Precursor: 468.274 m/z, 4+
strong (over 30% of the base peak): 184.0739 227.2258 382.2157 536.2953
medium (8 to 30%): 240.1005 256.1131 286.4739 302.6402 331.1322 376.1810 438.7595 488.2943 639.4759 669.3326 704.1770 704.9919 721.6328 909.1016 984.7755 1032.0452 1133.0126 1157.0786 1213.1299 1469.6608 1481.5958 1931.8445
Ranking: {"ERIHINLVIIGHVDGGK": 0.90}
Modified residues: none; Elemental formula: C83H140N26O23; Matched intensity: 26%; Backbone bonds with an ion: 6 of 16; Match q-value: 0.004; Protein match: Elongation factor 1-alpha (eef1a1l3, Q7ZWA1); Position in protein: 29-45
Labelled peaks:
536.2953 → b4
382.2157 → b6++
669.3326 → y7
488.2943 → b8++
376.1810 → y4
438.7595 → b7++

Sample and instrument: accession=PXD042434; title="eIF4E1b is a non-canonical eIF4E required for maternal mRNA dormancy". This one is from Danio rerio. The digesting enzyme was trypsin. Fragmentation | HCD.